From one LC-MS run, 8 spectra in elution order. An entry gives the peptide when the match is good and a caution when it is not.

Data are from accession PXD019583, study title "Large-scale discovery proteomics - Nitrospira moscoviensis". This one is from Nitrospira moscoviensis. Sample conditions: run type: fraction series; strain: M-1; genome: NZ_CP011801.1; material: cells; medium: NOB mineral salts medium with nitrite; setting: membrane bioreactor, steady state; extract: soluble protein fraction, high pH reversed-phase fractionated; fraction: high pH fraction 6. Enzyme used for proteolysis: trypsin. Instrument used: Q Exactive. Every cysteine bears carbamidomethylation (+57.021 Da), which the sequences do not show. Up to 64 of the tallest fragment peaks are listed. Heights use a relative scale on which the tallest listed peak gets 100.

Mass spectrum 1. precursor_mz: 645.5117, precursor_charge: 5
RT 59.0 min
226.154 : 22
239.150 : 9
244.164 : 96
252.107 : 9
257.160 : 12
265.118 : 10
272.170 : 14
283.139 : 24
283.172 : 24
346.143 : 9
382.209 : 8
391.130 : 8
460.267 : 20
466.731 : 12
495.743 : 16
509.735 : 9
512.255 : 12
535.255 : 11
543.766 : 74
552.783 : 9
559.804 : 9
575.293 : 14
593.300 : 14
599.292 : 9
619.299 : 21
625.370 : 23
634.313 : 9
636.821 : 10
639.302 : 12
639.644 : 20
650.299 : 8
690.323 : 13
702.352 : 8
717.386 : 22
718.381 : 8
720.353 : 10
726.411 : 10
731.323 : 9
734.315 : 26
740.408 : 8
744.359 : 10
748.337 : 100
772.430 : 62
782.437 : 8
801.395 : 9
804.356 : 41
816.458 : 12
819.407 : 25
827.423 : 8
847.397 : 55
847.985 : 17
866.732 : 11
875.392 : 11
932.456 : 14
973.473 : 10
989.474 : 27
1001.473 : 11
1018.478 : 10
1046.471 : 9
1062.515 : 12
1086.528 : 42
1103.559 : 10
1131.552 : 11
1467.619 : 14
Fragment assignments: y2-H2O 226.154; b3-H2O 239.150; y2 244.164; GGH internal 252.107; b3 257.160; PNA internal 283.139; PNAV internal 382.209; y9++ 495.743; b10++ 509.735; y6 625.370; b13-H2O++ 634.313; y7 740.408; y23+++ 819.407; y8 827.423; b24+++ 866.732; y15-H2O++ 875.392; y9-NH3 973.473; y27+++ 989.474; b10 1018.478; a11 1103.559; b11 1131.552
Peptide matches:
1. GKAAYEFGGHIPGAVHSTWHEYSDPNAVPK with an M+1 precursor (prob. 0.90)
Modifications: none; Organism: Nitrospira moscoviensis; Neutral mass: 3222.522 Da (M+1 peak)

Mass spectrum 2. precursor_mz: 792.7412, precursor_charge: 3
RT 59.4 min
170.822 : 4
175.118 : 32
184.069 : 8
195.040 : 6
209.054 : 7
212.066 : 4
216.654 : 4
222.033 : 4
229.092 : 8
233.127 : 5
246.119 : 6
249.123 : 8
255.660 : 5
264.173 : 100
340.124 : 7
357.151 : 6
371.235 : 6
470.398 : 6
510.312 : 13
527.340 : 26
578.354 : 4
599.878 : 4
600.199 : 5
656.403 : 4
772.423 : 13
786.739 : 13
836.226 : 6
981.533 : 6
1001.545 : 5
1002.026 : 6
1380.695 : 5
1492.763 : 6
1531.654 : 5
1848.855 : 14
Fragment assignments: y1 175.118; b2-NH3 212.066; b2 229.092; y4-NH3++ 255.660; y4++ 264.173; b3-NH3 340.124; b3 357.151; y4-NH3 510.312; y4 527.340; prec-NH3+++ 786.739; y17++ 981.533
Peptide matches:
1. NNQGGGYRPFEVTTIVDPVRR with an M+1 precursor (prob. 0.90)
Modifications: none; Organism: Nitrospira moscoviensis; Neutral mass: 2375.202 Da (M+1 peak)

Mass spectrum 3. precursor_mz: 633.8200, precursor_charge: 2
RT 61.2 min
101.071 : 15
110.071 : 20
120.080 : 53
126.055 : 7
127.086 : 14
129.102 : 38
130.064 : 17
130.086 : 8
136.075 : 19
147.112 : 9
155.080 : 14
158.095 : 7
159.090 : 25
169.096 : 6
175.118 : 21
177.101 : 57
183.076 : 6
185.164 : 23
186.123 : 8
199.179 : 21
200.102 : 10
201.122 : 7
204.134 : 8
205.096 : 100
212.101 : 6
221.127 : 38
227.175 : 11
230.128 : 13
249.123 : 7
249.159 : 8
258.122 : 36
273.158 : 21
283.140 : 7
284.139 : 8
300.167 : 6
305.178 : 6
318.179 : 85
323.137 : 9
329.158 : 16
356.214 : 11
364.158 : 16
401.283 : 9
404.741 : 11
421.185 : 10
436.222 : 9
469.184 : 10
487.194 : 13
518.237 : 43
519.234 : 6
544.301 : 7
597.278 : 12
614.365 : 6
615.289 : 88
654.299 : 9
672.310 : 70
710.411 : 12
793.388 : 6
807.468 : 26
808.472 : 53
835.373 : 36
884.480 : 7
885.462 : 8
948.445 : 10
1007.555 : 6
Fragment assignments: immonium F 120.080; GP-CO internal 127.086; y1-H2O 129.102; y1-NH3 130.086; immonium Y 136.075; y1 147.112; GP internal 155.080; a2 177.101; y2-H2O 186.123; LL-CO internal 199.179; y2 204.134; b2 205.096; LL internal 227.175; b3-H2O 300.167; b3 318.179; y4 421.185; PPGCG internal 469.184; y5 518.237; y6 615.289; y7 672.310; y8 835.373
Peptide matches:
1. GFLLYGPPGCGK with an M+1 precursor (prob. 0.99)
Modifications: only the fixed ones; Organism: Nitrospira moscoviensis; Neutral mass: 1265.625 Da (M+1 peak)

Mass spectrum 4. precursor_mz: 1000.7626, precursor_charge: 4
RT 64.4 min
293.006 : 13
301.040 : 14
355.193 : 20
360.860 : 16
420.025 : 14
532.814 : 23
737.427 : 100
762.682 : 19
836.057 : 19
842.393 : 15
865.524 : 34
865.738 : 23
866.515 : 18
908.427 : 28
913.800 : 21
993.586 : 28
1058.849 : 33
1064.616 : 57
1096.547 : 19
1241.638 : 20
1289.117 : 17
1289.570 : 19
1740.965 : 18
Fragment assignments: b4-H2O 355.193; y10++ 532.814; y7 737.427; y8 865.524; y9 993.586; y10 1064.616; b11 1241.638; b25-NH3++ 1289.117
Peptide matches:
1. LASTLQVLHYDEGAHEGGHGSVYTAQLVAQKPARPSPL with an M+2 precursor (prob. 0.40)
2. LASTLQVLHYDEGAHEGGHGSVYTAQ(+0.98)LVAQKPARPSPL with an M+1 precursor (prob. 0.15)
3. another sequence or form (prob. 0.45)
A deamidated peptide is hard to tell from a heavier isotope of the unmodified one.
Neutral mass: 3999.021 Da (M+2 peak)

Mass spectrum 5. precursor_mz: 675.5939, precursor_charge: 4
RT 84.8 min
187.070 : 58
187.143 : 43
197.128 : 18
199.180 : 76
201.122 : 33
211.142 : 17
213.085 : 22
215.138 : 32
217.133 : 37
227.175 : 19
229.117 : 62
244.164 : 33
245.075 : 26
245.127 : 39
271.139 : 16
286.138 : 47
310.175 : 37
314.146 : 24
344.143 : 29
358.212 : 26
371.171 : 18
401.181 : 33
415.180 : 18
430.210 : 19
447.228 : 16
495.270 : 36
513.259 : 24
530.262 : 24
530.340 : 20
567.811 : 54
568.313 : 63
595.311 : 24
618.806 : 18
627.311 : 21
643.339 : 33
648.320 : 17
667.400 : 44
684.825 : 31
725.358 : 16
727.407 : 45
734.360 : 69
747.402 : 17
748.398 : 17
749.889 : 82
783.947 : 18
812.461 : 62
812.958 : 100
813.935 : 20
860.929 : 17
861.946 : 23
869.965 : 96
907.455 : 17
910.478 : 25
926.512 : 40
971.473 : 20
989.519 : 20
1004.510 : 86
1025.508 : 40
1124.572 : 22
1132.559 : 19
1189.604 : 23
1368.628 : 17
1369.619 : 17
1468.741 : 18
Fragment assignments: a2 199.180; b2 227.175; NGV internal 271.139; IDG internal 286.138; VDE internal 344.143; PFL internal 358.212; y7-NH3++ 447.228; y8++ 513.259; y4 530.340; y10-NH3++ 618.806; y10++ 627.311; b6 643.339; y5 667.400; y11++ 684.825; y12-H2O++ 725.358; y12++ 734.360; y15-NH3++ 860.929; y7 910.478; y17++ 971.473; y8 1025.508; y9 1124.572; y11 1368.628; y11 isotope 1369.619
Peptide matches:
1. IIDGPFLGFNGVVDEVDQDHNRLK with an M+2 precursor (prob. 0.85)
2. another sequence or form (prob. 0.15)
Modifications: none; Organism: Nitrospira moscoviensis; Neutral mass: 2698.346 Da (M+2 peak)

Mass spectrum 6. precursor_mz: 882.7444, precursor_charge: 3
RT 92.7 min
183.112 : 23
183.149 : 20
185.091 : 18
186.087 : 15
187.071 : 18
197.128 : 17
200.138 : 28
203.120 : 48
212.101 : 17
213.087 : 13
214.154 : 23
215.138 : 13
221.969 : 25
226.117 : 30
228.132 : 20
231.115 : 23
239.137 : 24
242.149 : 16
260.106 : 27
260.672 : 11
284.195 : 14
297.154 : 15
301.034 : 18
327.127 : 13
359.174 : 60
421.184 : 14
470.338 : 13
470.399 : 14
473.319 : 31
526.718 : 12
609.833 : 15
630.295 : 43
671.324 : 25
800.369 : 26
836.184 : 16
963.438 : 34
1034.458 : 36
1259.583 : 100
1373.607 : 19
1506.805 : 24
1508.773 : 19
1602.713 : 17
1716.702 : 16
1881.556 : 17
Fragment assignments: NL-CO internal 200.138; a2 203.120; NP internal 212.101; QI-CO internal 214.154; PQ internal 226.117; NL internal 228.132; b2 231.115; QI internal 242.149; MQ internal 260.106; PQA internal 297.154; b3 359.174; y3 421.184; y10++ 630.295; y5 671.324; y6 800.369; y7 963.438; y8 1034.458; y10 1259.583; y11 1373.607
Peptide matches:
1. VMQIETNLDDLNPQAYEHLMDR with an M+1 precursor (prob. 0.75)
2. VMQIETNLDDLN(+0.98)PQAYEHLMDR (prob. 0.05)
3. VMQIETN(+0.98)LDDLNPQAYEHLMDR (prob. 0.05)
A deamidated peptide is hard to tell from a heavier isotope of the unmodified one.
Organism: Nitrospira moscoviensis; Neutral mass: 2645.211 Da (M+1 peak)

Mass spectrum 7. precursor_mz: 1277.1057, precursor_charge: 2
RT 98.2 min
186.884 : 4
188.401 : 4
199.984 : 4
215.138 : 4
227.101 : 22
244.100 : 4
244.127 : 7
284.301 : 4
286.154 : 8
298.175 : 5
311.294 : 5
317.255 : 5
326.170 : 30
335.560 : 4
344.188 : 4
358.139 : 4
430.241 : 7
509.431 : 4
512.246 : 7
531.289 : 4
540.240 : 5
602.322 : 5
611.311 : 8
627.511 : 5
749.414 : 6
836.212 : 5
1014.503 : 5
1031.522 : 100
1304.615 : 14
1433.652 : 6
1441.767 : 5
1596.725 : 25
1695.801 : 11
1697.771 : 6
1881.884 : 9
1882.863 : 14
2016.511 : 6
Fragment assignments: b2 215.138; PE internal 227.101; VW internal 286.154; PEV internal 326.170; MPE internal 358.139; y4 430.241; PEVW internal 512.246; y5 531.289; y6 602.322; y10-NH3 1014.503; y10 1031.522; y13 1304.615; y14 1433.652; y15 1596.725; y16 1695.801; y17 1881.884
Peptide matches:
1. ITMPEVWVYESADPNAFATGPTR with an M+1 precursor (prob. 0.90)
Modifications: none; Organism: Nitrospira moscoviensis; Neutral mass: 2552.197 Da (M+1 peak)

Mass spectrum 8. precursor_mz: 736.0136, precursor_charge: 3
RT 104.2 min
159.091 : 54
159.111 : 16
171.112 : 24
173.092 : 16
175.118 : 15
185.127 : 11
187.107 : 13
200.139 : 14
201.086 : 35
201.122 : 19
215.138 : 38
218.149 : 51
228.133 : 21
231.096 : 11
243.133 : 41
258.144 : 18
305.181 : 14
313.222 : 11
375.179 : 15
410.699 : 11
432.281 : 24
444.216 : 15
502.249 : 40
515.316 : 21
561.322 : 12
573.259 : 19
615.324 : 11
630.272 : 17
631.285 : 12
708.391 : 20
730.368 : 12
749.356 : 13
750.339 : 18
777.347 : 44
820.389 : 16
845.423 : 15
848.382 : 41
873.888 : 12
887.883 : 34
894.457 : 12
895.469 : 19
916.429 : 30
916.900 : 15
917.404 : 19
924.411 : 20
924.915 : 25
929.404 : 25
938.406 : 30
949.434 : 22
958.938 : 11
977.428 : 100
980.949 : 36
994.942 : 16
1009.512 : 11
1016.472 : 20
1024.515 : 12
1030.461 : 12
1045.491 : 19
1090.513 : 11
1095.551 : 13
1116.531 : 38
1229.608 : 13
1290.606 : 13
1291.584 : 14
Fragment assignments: immonium W 159.091; b2 173.092; LA internal 185.127; y2-H2O 200.139; AE internal 201.086; y2-NH3 201.122; TL internal 215.138; y2 218.149; ET internal 231.096; EL internal 243.133; y3-H2O 313.222; y4 432.281; b4 444.216; y5 561.322; b5 573.259; b6 630.272; y6 708.391; a7 749.356; b7 777.347; a8 820.389; b8 848.382; b15++ 887.883; y7 894.457; b16-H2O++ 929.404; b16++ 938.406; a9 949.434; b9 977.428; b17++ 994.942; b18++ 1030.461; y8 1045.491; b10 1090.513; y9 1116.531; y10 1229.608
Peptide matches:
1. TARDEGFAELAEWFETLAK and a sodium ion in place of a proton (+21.982 Da), position not fixed by the fragments (prob. 0.90)
Organism: Nitrospira moscoviensis; Neutral mass: 2205.019 Da